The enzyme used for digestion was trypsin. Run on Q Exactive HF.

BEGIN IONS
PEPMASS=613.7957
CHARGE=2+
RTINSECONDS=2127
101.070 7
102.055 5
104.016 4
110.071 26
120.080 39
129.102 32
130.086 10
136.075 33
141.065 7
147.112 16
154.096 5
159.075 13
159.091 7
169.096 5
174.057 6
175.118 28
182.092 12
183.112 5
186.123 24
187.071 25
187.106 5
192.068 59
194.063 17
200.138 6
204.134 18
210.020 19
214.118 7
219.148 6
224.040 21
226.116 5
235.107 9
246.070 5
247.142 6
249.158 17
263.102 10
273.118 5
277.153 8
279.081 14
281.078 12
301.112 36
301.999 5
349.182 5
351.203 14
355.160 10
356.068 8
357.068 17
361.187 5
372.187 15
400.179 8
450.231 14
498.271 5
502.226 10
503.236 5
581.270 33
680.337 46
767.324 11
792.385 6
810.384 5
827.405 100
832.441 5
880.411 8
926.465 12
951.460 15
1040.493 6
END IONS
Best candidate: GENVFVMTSSR
Conf.: near certain
Competing matches: none
PTMs: none | Formula: C51H83N15O18S | Monoisotopic mass: 1225.5761 Da | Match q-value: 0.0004 | Neutral mass: 1225.577 Da
Peak assignments: 827.405 y7+, 680.337 y6+, 120.080 imm(F), 301.112 b3+, 581.270 y5+, 175.118 y1+, 187.071 b2+, 372.187 a4+, 450.231 y4+, 159.075 a2+, 926.465 y8+, 400.179 b4+, 349.182 y3+, 102.055 imm(E), 810.384 y7-NH3+, 273.118 a3+, 361.187 internal NVF